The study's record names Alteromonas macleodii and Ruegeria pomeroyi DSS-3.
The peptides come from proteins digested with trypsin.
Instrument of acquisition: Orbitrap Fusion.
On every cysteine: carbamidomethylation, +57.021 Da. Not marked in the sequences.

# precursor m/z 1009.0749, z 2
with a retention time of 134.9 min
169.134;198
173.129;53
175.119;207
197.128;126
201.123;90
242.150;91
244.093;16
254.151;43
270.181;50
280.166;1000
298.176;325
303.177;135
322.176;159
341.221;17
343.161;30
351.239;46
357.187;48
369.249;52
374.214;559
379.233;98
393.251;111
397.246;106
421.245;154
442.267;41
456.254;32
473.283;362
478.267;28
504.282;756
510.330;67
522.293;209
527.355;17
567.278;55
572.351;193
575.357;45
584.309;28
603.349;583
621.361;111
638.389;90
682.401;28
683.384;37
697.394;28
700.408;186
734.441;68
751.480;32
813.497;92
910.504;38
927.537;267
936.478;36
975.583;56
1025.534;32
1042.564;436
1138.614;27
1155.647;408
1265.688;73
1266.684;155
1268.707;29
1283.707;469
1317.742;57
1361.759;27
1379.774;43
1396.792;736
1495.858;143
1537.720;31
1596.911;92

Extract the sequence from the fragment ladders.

With a charge of 2+, the precursor at m/z 1009.0749 amounts to 2016.135 Da as a neutral molecule.

y ladder, read from the C-terminal end, beginning with water plus a proton (19.018):
y1 175.119: +156.101 = R
y2 303.177: +128.058 = Q
y3 374.214: +71.037 = A
y4 473.283: +99.069 = V
y5 572.351: +99.068 = V
y6 700.408: +128.057 = Q
y7 813.497: +113.089 = L/I
y8 927.537: +114.040 = N
y9 1042.564: +115.027 = D
y10 1155.647: +113.083 = L/I
y11 1283.707: +128.060 = Q
y12 1396.792: +113.085 = L/I
y13 1495.858: +99.066 = V
y14 1596.911: +101.053 = T
End of the y ladder to MH+: 420.23 = an open gap

From the N-terminus, the b series, with one proton (1.007) as its origin:
b? 322.176: +321.169 = an open gap
b? 421.245: +99.069 = V
b? 522.293: +101.048 = T
b? 621.361: +99.068 = V
b? 734.441: +113.080 = L/I
b? 975.583: +241.142 = possibly L/I + Q (order not shown)
b? 1317.742: +342.159 = an open gap

Reading, N- to C-terminus: {321.169}VTVLQLDNLQVVAQR (unresolved stretches are given as masses). L is written for L/I.

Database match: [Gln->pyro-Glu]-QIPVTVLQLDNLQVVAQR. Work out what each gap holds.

The gap of 321.169 is [Gln->pyro-Glu]-QIP, calculated 321.169.
The whole peptide comes to 2016.137 Da, against 2016.135 measured.

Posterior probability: 99%
Assigned peaks:
| m/z | ion |
|---|---|
| 175.119 | y1 |
| 303.177 | y2 |
| 374.214 | y3 |
| 473.283 | y4 |
| 572.351 | y5 |
| 700.408 | y6 |
| 813.497 | y7 |
| 927.537 | y8 |
| 1042.564 | y9 |
| 1155.647 | y10 |
| 1283.707 | y11 |
| 1396.792 | y12 |
| 1495.858 | y13 |
| 1596.911 | y14 |
| 322.176 | b3 |
| 421.245 | b4 |
| 522.293 | b5 |
| 621.361 | b6 |
| 734.441 | b7 |
| 975.583 | b9 |
| 1317.742 | b12 |
| 357.187 | y3-NH3 |
| 456.254 | y4-NH3 |
| 683.384 | y6-NH3 |
| 910.504 | y8-NH3 |
| 1025.534 | y9-NH3 |
| 1138.614 | y10-NH3 |
| 1265.688 | y11-H2O |
| 1266.684 | y11-NH3 |
| 1379.774 | y12-NH3 |
| 504.282 | b5-H2O |
| 603.349 | b6-H2O |
| 197.128 | a2 |
| 393.251 | a4 |
| 173.129 | int. VT-CO |
| 201.123 | int. VT |
| 242.150 | int. LQ |
| 270.181 | int. VVA |
| 280.166 | int. PVT-H2O |
| 298.176 | int. PVT |
| 341.221 | int. VLQ |
| 343.161 | int. LDN |
| 397.246 | int. PVTV |
| 442.267 | int. TVLQ |
| 510.330 | int. PVTVL |
| 638.389 | int. PVTVLQ |